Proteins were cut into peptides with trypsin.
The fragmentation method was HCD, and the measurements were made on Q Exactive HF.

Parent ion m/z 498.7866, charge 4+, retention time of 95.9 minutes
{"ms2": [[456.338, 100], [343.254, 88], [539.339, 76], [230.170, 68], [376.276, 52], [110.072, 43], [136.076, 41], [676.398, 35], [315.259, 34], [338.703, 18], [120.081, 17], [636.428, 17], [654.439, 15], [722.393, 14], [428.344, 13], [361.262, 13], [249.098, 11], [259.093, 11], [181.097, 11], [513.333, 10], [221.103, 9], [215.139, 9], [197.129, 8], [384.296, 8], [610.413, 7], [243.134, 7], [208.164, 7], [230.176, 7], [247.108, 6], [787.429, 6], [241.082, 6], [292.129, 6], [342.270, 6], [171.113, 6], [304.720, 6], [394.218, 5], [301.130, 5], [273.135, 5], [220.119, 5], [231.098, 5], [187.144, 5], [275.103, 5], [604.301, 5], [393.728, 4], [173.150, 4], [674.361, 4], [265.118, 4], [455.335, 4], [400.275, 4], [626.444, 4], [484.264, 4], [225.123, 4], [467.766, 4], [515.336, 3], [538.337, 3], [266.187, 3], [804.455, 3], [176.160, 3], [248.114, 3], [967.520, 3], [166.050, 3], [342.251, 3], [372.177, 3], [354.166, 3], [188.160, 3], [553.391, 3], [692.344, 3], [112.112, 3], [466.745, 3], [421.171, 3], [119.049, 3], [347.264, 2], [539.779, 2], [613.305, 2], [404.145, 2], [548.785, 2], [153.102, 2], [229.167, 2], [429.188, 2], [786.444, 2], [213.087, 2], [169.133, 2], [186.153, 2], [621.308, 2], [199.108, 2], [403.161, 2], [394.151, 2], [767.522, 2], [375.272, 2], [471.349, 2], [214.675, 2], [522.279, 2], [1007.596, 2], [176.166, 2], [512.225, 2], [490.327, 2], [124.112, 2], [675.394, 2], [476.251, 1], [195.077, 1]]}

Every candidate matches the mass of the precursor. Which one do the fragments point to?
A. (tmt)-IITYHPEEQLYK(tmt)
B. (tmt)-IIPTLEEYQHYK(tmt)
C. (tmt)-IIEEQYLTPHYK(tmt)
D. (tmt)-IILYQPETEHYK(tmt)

Which one? B, (tmt)-IIPTLEEYQHYK(tmt).

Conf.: 99%
Ion assignments:
mz,ion
110.072,Imm-H
136.076,Imm-Y
171.113,internal-PT-CO
181.097,internal-PT-H2O
187.144,internal-TL-CO
197.129,internal-TL-H2O
199.108,internal-PT
215.139,internal-TL
225.123,internal-LE-H2O
230.170,cleaved tag
231.098,internal-EE-CO
241.082,internal-EE-H2O
243.134,internal-LE
259.093,internal-EE
273.135,internal-HY-CO
292.129,internal-YQ
301.130,internal-HY
315.259,a1
338.703,y3(2+)
343.254,b1
354.166,internal-LEE-H2O
372.177,internal-LEE
376.276,y1
394.218,y4-NH3(2+)
403.161,internal-EYQ-H2O
421.171,internal-EYQ
428.344,a2
429.188,internal-YQH
456.338,b2
484.264,y5(2+)
539.339,y2
539.779,y6-H2O(2+)
548.785,y6(2+)
553.391,b3
604.301,y7-H2O(2+)
613.305,y7(2+)
626.444,a4
636.428,b4-H2O
654.439,b4
676.398,y3
767.522,b5
786.444,y4-H2O
787.429,y4-NH3
804.455,y4
967.520,y5
1007.596,b7-H2O